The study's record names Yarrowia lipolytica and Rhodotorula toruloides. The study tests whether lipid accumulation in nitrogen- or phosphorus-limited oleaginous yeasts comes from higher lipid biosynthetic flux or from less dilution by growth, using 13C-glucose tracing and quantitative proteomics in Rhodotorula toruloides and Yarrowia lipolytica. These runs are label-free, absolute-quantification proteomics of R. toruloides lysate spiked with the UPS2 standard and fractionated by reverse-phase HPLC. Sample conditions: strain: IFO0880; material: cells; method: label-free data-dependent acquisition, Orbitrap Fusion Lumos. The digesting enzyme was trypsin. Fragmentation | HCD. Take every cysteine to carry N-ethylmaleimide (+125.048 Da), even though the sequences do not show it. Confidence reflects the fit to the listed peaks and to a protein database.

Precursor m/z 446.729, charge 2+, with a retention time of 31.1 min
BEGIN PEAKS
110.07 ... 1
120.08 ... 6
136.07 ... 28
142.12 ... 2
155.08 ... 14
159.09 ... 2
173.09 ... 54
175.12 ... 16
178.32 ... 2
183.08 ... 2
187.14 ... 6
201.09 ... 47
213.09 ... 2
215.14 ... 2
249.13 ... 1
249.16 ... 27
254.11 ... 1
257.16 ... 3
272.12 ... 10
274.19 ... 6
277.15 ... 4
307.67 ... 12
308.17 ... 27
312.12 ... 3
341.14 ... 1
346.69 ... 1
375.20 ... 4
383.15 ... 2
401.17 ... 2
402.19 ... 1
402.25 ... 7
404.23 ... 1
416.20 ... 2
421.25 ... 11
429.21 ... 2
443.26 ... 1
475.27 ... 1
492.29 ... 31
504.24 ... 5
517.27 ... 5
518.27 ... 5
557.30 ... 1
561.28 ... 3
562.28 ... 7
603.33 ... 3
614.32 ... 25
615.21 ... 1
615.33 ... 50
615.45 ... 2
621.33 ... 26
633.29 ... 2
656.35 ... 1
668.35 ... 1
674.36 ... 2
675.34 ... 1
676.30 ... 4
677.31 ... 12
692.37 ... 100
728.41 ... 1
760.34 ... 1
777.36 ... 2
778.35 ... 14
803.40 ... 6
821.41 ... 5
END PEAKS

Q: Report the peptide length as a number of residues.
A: 8 residues.

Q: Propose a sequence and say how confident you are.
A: AEAEAFVR
Confidence: 99%

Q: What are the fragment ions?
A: y_6+ = 692.37 | a_2+ = 173.09 | b_2+ = 201.09 | y_4+ = 492.29 | y_5+ = 621.33 | y_1+ = 175.12 | y_3+ = 421.25 | b_3+ = 272.12 | y_2+ = 274.19 | y_7-H2O+ = 803.40 | imm(F) = 120.08 | y_7+ = 821.41 | y_5-H2O+ = 603.33 | y_2-NH3+ = 257.16 | y_6-H2O+ = 674.36 | b_2-H2O+ = 183.08 | b_4-H2O+ = 383.15 | b_4+ = 401.17 | y_4-NH3+ = 475.27 | y_6++ = 346.69 | y_6-NH3+ = 675.34 | b_3-H2O+ = 254.11
Probably co-isolated: ITDWAER (2+), giving b_2+ = 215.14 | y_3+ = 375.20 | y_4+ = 561.28 | y_5+ = 676.30 | y_6+ = 777.36